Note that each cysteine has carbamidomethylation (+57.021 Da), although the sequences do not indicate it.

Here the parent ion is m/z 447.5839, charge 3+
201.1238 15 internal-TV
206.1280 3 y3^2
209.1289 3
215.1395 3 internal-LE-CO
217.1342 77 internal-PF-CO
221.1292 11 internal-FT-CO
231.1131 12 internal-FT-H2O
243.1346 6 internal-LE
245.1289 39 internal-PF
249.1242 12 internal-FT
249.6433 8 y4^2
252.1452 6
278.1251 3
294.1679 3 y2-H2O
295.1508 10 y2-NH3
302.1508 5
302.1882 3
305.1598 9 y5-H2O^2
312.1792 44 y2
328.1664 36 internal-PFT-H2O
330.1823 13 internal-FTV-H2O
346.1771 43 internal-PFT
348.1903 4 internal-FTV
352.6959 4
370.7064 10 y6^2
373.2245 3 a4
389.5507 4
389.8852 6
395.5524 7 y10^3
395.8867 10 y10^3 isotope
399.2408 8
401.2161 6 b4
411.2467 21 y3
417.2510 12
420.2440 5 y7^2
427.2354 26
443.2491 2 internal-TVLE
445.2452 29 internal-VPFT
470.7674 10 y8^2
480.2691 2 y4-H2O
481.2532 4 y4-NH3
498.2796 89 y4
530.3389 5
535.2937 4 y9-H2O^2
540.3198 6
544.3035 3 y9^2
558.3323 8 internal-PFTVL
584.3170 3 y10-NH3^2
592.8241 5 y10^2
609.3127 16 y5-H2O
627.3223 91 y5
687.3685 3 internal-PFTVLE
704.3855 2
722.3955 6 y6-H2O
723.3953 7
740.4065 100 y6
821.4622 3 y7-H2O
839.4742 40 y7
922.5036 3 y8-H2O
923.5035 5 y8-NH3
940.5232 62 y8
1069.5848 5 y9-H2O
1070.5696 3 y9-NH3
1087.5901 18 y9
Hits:
1. GVPFTVLESVHR [99%]
Bond coverage: 9 of 11; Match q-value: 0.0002; Neutral mass: 1339.730 Da

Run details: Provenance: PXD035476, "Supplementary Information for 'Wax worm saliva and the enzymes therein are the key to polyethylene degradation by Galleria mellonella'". Biological source: Galleria mellonella. Sample details: material: saliva; time: larva; medium: beeswax. Cleaved with trypsin. Spectrometer: Q Exactive HF.